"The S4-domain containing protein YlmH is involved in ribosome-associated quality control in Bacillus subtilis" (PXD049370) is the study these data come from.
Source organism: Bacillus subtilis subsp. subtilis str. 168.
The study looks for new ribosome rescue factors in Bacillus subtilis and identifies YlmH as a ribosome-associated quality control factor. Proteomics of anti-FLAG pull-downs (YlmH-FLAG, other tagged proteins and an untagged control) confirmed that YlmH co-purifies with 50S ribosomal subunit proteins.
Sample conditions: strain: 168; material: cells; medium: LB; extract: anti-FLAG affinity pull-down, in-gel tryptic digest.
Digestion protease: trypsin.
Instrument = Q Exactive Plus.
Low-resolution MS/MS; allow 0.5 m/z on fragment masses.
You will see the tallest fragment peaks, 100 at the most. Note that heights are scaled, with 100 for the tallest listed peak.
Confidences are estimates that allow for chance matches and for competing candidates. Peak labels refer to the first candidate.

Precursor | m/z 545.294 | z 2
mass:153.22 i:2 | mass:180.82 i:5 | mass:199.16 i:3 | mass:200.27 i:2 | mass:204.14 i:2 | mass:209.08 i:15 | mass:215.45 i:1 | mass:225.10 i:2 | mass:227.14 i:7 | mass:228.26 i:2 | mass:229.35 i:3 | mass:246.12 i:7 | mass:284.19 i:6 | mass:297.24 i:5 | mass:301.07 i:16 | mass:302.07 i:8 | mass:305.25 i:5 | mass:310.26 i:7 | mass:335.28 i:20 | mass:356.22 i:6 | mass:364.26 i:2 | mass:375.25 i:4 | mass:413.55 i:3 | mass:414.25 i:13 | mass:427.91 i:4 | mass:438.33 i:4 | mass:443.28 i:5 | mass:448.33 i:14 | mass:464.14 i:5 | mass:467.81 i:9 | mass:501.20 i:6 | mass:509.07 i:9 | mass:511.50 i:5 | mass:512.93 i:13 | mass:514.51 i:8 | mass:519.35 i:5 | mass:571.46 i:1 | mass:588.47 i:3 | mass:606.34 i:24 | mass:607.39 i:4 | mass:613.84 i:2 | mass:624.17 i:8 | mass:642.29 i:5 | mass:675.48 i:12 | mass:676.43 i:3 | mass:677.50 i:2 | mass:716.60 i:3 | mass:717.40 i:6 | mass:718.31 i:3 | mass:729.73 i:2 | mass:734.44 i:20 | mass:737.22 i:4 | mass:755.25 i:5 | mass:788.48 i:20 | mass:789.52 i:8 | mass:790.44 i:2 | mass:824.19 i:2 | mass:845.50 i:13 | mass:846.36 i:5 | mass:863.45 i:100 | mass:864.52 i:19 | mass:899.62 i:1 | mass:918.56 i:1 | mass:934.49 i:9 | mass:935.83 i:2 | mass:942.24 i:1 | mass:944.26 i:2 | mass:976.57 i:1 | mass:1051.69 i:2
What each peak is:
- 335.28: y3 +STK
- 448.33: y4 +L
- 519.35: y5 +A
- 606.34: y6 +S
- 734.44: y7 +Q
- 863.45: y8 +E
- 934.49: y9 +A
- 467.81: y9++
- 227.14: b2 +[Acetyl]-LA
- 356.22: b3 +E
- 642.29: b6 +QSA
- 717.40: y7-NH3
- 845.50: y8-H2O
- 209.08: b2-H2O
- 199.16: a2
- 607.39: y6 13C
- 864.52: y8 13C
First choice: [Acetyl]-LAEQSALSTK (80%) or something unlisted (20%)
Measured neutral mass: 1088.573 Da